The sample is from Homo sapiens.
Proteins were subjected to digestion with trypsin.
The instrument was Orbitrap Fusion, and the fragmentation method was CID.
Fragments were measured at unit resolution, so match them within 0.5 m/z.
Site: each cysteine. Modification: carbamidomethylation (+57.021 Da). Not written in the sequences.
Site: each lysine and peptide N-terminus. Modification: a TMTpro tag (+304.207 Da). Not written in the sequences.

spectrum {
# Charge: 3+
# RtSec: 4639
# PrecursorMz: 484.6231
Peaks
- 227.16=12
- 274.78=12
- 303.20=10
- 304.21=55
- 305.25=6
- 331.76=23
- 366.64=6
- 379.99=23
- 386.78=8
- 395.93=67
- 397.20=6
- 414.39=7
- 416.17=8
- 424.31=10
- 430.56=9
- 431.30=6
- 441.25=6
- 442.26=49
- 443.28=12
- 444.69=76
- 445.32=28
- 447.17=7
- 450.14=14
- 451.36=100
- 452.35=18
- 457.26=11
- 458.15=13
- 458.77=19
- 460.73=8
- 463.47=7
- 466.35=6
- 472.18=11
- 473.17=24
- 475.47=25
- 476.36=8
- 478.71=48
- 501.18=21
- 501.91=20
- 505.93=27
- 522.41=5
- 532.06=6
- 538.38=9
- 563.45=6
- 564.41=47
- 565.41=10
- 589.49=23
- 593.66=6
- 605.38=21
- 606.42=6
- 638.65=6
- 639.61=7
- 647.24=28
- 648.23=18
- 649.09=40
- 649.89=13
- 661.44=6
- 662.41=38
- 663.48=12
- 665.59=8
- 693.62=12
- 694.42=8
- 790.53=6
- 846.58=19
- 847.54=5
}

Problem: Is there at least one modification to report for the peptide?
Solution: No modifications to list.

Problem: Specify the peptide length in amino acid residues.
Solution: Residues: 7.

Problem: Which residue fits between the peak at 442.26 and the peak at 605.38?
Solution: The gap comes to 163.12. The residue that fits is tyrosine (Y), residue mass 163.06.

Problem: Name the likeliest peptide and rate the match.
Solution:
#1 HYGPEIK, 99%

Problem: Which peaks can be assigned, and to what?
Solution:
b2++	303.20
b3++	331.76
y4-H2O++	386.78
y4++	395.93
a1	414.39
y5++	424.31
b1	442.26
b1 M+1	443.28
b5++	444.69
y1	451.36
y1 M+1	452.35
precursor-H2O+++	478.71
y6++	505.93
y2	564.41
y2 M+1	565.41
b2	605.38
b2 M+1	606.42
b3	662.41
b3 M+1	663.48
y3	693.62
y4	790.53

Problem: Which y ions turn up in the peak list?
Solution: y1, y2, y3, y4, y5 and y6.

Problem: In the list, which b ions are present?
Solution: b1, b2, b3 and b5.

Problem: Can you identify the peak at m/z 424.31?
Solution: The m/z 424.31 peak is y5++, meaning the last 5 residues (GPEIK), charge 2+.

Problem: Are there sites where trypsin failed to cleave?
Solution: Missed sites: 0.